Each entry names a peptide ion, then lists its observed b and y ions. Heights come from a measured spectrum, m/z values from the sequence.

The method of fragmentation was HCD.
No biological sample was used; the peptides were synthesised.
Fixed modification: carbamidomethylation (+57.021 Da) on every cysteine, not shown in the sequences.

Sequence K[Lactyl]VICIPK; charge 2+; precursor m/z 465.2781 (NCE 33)
147.113 ... 234 "y1"
244.166 ... 999 "y2"
300.192 ... 257 "b2"
357.250 ... 126 "y3"
413.276 ... 142 "b3"
630.364 ... 8 "y5"

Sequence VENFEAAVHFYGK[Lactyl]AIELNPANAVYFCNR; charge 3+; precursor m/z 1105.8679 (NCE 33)
175.119 ... 629 "y1"
229.118 ... 744 "b2"
289.162 ... 266 "y2"
343.161 ... 857 "b3"
490.230 ... 283 "b4"
619.272 ... 192 "b5"
690.309 ... 195 "b6"
761.346 ... 443 "b7"
782.875 ... 814 "b13^2"
818.394 ... 559 "b14^2"
860.415 ... 253 "b8"
939.457 ... 95 "b16^2"
997.474 ... 737 "b9"
1144.542 ... 800 "b10"
1229.605 ... 558 "b22^2"
1307.605 ... 909 "b11"
1364.627 ... 405 "b12"
1438.690 ... 871 "y12"
1564.743 ... 710 "b13"
1635.780 ... 999 "b14"
1748.864 ... 314 "b15"
1877.907 ... 267 "b16"
1990.991 ... 113 "b17"

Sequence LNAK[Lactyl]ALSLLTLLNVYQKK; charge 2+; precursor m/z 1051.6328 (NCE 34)
147.113 ... 451 "y1"
228.134 ... 360 "b2"
275.208 ... 368 "y2"
299.171 ... 818 "b3"
566.330 ... 489 "y4"
570.325 ... 220 "b5"
665.398 ... 168 "y5"
779.441 ... 286 "y6"
850.503 ... 999 "b15^2"
892.525 ... 185 "y7"
1005.609 ... 245 "y8"
1532.941 ... 428 "y13"

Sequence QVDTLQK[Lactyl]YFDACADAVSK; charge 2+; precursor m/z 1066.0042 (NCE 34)
147.113 ... 343 "y1"
228.134 ... 511 "b2"
234.145 ... 999 "y2"
333.213 ... 270 "y3"
343.161 ... 221 "b3"
404.250 ... 839 "y4"
444.209 ... 417 "b4"
519.277 ... 274 "y5"
557.293 ... 164 "b5"
590.314 ... 392 "y6"